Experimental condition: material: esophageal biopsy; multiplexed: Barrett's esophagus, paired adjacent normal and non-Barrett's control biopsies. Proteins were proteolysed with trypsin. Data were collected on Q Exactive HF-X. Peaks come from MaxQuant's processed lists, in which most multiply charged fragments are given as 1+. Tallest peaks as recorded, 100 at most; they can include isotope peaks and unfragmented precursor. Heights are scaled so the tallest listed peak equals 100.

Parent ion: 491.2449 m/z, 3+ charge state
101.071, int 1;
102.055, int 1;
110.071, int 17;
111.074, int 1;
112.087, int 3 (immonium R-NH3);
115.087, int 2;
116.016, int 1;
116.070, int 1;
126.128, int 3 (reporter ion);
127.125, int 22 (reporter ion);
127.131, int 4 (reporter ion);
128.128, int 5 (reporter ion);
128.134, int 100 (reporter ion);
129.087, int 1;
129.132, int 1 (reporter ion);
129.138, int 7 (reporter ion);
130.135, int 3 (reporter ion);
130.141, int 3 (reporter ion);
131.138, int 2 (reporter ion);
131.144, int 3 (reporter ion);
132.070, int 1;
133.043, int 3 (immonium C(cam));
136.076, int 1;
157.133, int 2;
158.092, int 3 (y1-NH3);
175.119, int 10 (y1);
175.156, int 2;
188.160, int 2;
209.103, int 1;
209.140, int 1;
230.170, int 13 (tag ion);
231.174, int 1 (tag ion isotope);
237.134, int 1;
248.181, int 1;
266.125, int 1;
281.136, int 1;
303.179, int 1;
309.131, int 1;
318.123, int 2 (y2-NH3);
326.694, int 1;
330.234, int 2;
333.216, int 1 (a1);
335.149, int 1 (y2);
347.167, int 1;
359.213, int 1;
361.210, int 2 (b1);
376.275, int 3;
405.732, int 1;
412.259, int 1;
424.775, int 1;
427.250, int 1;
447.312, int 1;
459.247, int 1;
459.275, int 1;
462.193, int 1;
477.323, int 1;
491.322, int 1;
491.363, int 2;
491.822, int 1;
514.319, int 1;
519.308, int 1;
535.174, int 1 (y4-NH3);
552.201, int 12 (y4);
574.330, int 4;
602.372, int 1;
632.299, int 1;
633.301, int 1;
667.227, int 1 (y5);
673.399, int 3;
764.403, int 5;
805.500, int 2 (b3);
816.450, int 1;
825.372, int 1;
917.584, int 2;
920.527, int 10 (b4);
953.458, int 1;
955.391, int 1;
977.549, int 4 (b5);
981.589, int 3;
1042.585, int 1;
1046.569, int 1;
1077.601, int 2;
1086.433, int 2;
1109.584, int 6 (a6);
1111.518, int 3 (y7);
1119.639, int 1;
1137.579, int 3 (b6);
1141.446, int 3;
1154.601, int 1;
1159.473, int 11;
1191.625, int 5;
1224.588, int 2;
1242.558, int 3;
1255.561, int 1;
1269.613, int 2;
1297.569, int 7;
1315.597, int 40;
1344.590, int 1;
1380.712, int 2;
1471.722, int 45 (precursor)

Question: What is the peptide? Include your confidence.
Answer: (tmt)-MSK(tmt)DGC(cam)C(cam)R
Match confidence: near certain, 99%
Other possibilities: -

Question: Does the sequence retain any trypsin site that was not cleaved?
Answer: Count: 1. Location: after K3.

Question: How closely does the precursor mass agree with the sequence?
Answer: Since the calculated m/z is 491.2455, the error works out to -1.3 ppm.

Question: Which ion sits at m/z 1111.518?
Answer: At m/z 1111.518 the ion is y7, which denotes the last 7 residues (SKDGCCR), charge 1+.

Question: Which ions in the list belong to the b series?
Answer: b1, b3, b4, b5 and b6.